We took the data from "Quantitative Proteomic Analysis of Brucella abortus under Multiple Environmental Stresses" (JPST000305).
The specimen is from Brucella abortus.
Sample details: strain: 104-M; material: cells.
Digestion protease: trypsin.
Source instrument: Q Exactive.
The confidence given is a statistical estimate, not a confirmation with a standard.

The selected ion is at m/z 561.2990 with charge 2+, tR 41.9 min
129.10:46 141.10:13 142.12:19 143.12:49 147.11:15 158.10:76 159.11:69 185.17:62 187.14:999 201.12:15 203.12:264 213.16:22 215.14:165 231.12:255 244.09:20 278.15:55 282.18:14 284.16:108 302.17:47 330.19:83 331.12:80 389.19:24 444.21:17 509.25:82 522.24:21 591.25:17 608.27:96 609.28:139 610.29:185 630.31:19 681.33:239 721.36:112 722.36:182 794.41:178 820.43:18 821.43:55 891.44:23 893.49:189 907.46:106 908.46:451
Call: TLSVISNEMK
Conf.: 99%
Modifications: none
Chemical formula: C47H84N12O17S
Calculated monoisotopic mass: 1120.5798 Da
Precursor mass error: +3.2 ppm
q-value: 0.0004
Protein's organism: Brucella abortus
Neutral mass: 1120.583 Da
Stretches of unproven order: T1-L2, S6-E8
Marked peaks: 147.11 y1, 278.15 y2, 608.27 y5, 721.36 y6, 820.43 y7, 907.46 y8, 215.14 b2, 302.17 b3, 129.10 y1-H2O, 389.19 y3-H2O, 591.25 y5-NH3, 284.16 b3-H2O, 187.14 a2, 331.12 internal-SNE